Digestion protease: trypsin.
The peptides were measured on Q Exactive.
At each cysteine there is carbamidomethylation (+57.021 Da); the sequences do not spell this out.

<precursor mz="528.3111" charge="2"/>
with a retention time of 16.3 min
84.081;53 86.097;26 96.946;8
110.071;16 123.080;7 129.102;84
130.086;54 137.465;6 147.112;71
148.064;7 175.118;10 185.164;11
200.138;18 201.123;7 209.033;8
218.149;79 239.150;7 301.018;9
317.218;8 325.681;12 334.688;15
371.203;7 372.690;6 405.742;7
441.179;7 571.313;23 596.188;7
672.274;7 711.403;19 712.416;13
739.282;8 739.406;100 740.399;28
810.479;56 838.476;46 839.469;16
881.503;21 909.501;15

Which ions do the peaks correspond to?
147.112: y1 +K; 218.149: y2 +A; 317.218: y3 +V; 371.203: b3 +VRD; 571.313: b5 +LS; 334.688: b6++ +P; 739.406: b7 +A; 838.476: b8 +V; 909.501: b9 +A; 129.102: y1-H2O; 130.086: y1-NH3; 200.138: y2-H2O; 201.123: y2-NH3; 239.150: b2-NH3; 325.681: b6-H2O++; 810.479: a8; 84.081: Imm-K-NH3; 86.097: Imm-L/I

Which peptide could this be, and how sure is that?
VRDLSPAVAK - secure, 99%

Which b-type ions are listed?
b3, b5, b6, b7, b8 and b9.

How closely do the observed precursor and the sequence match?
Referenced to the computed m/z of 528.3140, the error is -5.5 ppm.

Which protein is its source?
Putative octaheme cytochrome c (NITMOv2_1281, A0A0K2GA08), residues 427 to 436.